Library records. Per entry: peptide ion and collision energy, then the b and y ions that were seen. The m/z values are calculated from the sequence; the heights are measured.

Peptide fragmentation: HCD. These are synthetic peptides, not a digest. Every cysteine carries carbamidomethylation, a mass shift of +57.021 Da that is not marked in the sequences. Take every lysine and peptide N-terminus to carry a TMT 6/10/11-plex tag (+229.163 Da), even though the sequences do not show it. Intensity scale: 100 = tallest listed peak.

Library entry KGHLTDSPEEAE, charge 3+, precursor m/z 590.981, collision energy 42
148.0604 <47> y1
219.0975 <19> y2
294.2177 <1> b1^2
322.7284 <2> b2^2
391.2579 <36> b3^2
447.7999 <22> b4^2
498.3238 <13> b5^2
555.8372 <100> b6^2
587.4281 <5> b1
599.3532 <39> b7^2
644.4496 <2> b2
647.8796 <6> b8^2
712.4009 <14> b9^2
776.9222 <2> b10^2
781.5085 <3> b3
894.5925 <1> b4
1110.6671 <3> b6

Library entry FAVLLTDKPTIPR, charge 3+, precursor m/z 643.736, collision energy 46
175.1190 <37> y1
272.1717 <42> y2
377.2386 <59> b1
385.2558 <8> y3
448.2757 <97> b2
470.8107 <39> y6^2
486.3035 <6> y4
547.3442 <100> b3
578.8480 <2> y8^2
583.3562 <38> y5
660.4282 <68> b4
673.9260 <12> b8^2
722.4524 <3> b9^2
741.4663 <4> y11^2
773.5123 <22> b5
874.5599 <6> b6
940.6141 <27> y6
989.5869 <18> b7
1055.6411 <5> y7
1156.6887 <7> y8
1269.7728 <6> y9
1382.8568 <7> y10
1481.9253 <2> y11

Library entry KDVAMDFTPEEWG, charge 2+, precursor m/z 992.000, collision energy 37
262.1186 <9> y2
391.1612 <1> y3
559.8176 <100> b6^2
587.4281 <10> b1
617.2566 <5> y5
633.3519 <18> b7^2
683.8757 <11> b8^2
702.4550 <26> b2
732.4020 <1> b9^2
796.9233 <2> b10^2
801.5234 <8> b3
872.5605 <9> b4
1003.6011 <4> b5
1118.6281 <24> b6
1265.6964 <6> b7
1366.7441 <3> b8

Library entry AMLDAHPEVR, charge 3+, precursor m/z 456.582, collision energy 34
175.1190 <10> y1
250.6450 <9> y4^2
274.1874 <32> y2
301.2073 <7> b1
319.1745 <7> y5^2
354.6930 <4> y6^2
403.2299 <5> y3
432.2478 <13> b2
434.7310 <4> b6^2
483.2574 <7> b7^2
500.2827 <100> y4
534.2687 <1> y9^2
545.3318 <7> b3
547.7787 <2> b8^2
637.3416 <4> y5
660.3588 <79> b4
708.3787 <3> y6
731.3959 <42> b5
823.4057 <3> y7
868.4548 <1> b6

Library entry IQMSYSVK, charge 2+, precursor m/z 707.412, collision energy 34
343.2543 <100> b1
376.2757 <71> y1
471.3128 <53> b2
475.3441 <16> y2
562.3762 <28> y3
602.3533 <21> b3
689.3854 <31> b4
725.4395 <27> y4
812.4716 <35> y5
852.4487 <18> b5
939.4807 <27> b6
943.5120 <30> y6
1038.5492 <19> b7
1071.5706 <85> y7

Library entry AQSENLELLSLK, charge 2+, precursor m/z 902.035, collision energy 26
301.2073 <48> b1
376.2757 <100> y1
429.2659 <43> b2
489.3598 <40> y2
516.2979 <18> b3
576.3918 <98> y3
645.3405 <37> b4
689.4759 <45> y4
759.3834 <27> b5
802.5599 <45> y5
872.4675 <35> b6
931.6025 <32> y6
1001.5101 <58> b7
1044.6866 <13> y7
1114.5941 <38> b8
1158.7295 <24> y8
1227.6782 <52> b9
1287.7721 <9> y9
1314.7102 <20> b10
1374.8042 <17> y10
1427.7943 <9> b11
1502.8628 <15> y11